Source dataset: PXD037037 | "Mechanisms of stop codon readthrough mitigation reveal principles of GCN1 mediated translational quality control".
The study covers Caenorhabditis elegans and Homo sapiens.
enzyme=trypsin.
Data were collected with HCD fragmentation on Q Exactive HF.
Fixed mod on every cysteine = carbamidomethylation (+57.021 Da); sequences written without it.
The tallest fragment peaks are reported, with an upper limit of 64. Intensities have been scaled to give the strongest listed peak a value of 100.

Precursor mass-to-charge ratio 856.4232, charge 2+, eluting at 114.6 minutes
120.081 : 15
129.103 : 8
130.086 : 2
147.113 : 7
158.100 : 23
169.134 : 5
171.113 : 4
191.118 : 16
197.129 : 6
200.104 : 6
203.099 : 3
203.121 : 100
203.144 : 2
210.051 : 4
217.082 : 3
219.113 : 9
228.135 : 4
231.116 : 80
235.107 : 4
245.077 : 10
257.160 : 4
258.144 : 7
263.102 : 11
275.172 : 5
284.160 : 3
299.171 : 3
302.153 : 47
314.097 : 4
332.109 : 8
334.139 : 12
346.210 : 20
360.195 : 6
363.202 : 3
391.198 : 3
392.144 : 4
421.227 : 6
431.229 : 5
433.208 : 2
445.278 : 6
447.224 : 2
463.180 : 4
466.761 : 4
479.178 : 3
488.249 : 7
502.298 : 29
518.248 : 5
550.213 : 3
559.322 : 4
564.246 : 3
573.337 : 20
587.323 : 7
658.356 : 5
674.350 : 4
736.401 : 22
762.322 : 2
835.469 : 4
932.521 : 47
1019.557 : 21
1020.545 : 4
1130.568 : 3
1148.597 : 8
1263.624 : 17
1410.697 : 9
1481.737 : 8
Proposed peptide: MVAFDESPVYAGVAQK
Match probability: 99%
Modified residues: none | Formula: C77H118N18O24S | Monoisotopic mass: 1710.8287 Da | Error: +1.8 ppm | Explained intensity: 91% | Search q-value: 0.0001 | Order not fixed by the main ion series: M1-V2
Annotated peaks: 147.113 [y(1)]; 275.172 [y(2)]; 346.210 [y(3)]; 445.278 [y(4)]; 502.298 [y(5)]; 573.337 [y(6)]; 736.401 [y(7)]; 835.469 [y(8)]; 932.521 [y(9)]; 466.761 [y(9)^2+]; 1019.557 [y(10)]; 1148.597 [y(11)]; 1263.624 [y(12)]; 1410.697 [y(13)]; 1481.737 [y(14)]; 231.116 [b(2)]; 302.153 [b(3)]; 564.246 [b(5)]; 129.103 [y(1)-H2O]; 130.086 [y(1)-NH3]; 257.160 [y(2)-H2O]; 258.144 [y(2)-NH3]; 762.322 [b(7)-H2O]; 203.121 [a(2)]; 169.134 [internal-PV-CO]; 171.113 [internal-VA]; 191.118 [internal-AF-CO]; 197.129 [internal-PV]; 200.104 [internal-AQ]; 217.082 [internal-ES]; 219.113 [internal-AF]; 228.135 [internal-AGV]; 235.107 [internal-YA]; 245.077 [internal-DE]; 263.102 [internal-FD]; 284.160 [internal-SPV]; 299.171 [internal-VAQ]; 314.097 [internal-DES-H2O]; 332.109 [internal-DES]; 334.139 [internal-AFD]; 360.195 [internal-PVY]; 391.198 [internal-VYAG]; 392.144 [internal-FDE]; 431.229 [internal-PVYA]; 433.208 [internal-VAFD]; 447.224 [internal-SPVY]; 463.180 [internal-AFDE]; 479.178 [internal-FDES]; 488.249 [internal-PVYAG]; 587.323 [internal-PVYAGV]; 120.081 [immonium F]